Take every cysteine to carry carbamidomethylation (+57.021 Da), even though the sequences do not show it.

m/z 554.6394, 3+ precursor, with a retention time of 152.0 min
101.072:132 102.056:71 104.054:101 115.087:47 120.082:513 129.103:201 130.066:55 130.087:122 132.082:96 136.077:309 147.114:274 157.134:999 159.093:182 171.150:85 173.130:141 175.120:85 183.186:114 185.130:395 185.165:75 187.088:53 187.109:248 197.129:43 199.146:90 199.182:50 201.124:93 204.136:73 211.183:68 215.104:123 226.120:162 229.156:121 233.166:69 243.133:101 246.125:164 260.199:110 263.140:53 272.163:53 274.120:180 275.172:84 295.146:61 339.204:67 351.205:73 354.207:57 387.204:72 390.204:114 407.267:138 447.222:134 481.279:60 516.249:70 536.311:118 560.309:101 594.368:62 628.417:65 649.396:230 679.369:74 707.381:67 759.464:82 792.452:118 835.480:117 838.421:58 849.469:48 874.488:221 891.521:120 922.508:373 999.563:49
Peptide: VVVLYEGYQIFFGK
ID confidence: fairly high, 90%
Could also be: none in contention
PTMs: none | Formula: C83H120N16O20 | Calculated mass: 1660.8865 Da | Mass error: +5.9 ppm | Share of listed intensity explained: 25% | Bonds covered: 4 of 13 | Measured neutral mass: 1660.896 Da
Marked peaks: y1 = 147.114, y2 = 204.136, y3 = 351.205, b2 = 199.146, y1-H2O = 129.103, y1-NH3 = 130.087, y2-NH3 = 187.109, a2 = 171.150, immonium Q = 101.072, immonium E = 102.056, immonium F = 120.082, immonium Y = 136.077

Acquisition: Sample: Candida albicans. Recorded for this sample: material: isolated mitochondria; extract: FASP trypsin digest. The enzyme used for digestion was trypsin. The instrument was LTQ Orbitrap Elite, and the fragmentation method was HCD.